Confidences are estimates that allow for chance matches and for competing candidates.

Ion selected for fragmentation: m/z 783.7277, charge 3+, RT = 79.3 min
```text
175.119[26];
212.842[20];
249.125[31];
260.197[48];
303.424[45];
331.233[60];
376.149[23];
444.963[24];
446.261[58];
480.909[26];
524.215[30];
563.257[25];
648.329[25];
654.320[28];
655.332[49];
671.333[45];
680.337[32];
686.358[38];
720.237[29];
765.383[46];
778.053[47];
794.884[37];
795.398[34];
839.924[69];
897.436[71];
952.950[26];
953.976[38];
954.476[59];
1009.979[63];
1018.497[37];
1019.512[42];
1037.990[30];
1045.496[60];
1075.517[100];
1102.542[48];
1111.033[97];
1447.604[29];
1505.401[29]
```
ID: KANEIDAIRGNYENLSDDALK
ID confidence: 0.99
Monoisotopic mass: 2348.1608 Da
Precursor mass error: +0.2 ppm
Share of listed intensity explained: 63%
Cleavages seen: 11 of 20
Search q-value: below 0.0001
Protein: Protein translocase subunit SecA (secA, A0ABM5M1H7)
Taxon: Bacillus atrophaeus
Neutral mass: 2348.161 Da
Residues whose order the peaks leave open: A7-N14, S16-D17, L20-K21
Assignments: 260.197 (y2); 331.233 (y3); 446.261 (y4); 648.329 (y6); 839.924 (y15^2+); 897.436 (y16^2+); 953.976 (y17^2+); 1018.497 (y18^2+); 1075.517 (y19^2+); 1111.033 (y20^2+); 671.333 (b6); 794.884 (b14^2+); 1009.979 (b18^2+); 1045.496 (b19^2+); 795.398 (y14-H2O^2+); 1102.542 (y20-NH3^2+); 654.320 (b6-NH3); 778.053 (parent-NH3^3+); 954.476 (y17^2+ iso1)

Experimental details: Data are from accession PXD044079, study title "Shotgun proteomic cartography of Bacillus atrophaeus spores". The sample analysed here came from Bacillus atrophaeus ATCC 9372. Sample conditions: strain: ATCC 9372; material: spores; extract: SDS-PAGE single band, trypsin digest. The protease here was trypsin. Measured on Q Exactive HF.